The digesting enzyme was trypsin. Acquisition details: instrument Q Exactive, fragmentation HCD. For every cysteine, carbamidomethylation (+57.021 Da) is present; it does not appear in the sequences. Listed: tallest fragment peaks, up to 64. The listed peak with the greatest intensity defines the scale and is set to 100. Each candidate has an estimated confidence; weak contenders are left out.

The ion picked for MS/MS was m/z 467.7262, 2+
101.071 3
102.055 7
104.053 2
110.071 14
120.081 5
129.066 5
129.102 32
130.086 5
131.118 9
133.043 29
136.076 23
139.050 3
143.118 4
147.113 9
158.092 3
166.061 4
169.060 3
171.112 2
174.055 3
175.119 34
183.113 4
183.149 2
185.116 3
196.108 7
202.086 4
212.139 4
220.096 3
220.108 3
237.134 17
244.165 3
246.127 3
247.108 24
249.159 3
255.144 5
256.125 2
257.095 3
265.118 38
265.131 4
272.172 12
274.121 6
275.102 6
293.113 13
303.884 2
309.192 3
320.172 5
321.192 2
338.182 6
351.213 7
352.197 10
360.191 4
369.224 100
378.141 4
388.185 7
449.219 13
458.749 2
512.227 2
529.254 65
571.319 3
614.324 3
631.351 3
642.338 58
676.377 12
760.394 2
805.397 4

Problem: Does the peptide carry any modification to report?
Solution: Modifications to report: none.

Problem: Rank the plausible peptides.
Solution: EYLCPPR
How sure: high

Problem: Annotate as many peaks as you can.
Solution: 175.119 [y1+]; 272.172 [y2+]; 369.224 [y3+]; 529.254 [y4+]; 265.131 [y4++]; 642.338 [y5+]; 805.397 [y6+]; 293.113 [b2+]; 158.092 [y1-NH3+]; 255.144 [y2-NH3+]; 351.213 [y3-H2O+]; 352.197 [y3-NH3+]; 512.227 [y4-NH3+]; 275.102 [b2-H2O+]; 388.185 [b3-H2O+]; 102.055 [a1+]; 265.118 [a2+]; 246.127 [int. LC-CO]; 274.121 [int. LC]; 133.043 [imm(C(cam))]; 136.076 [imm(Y)]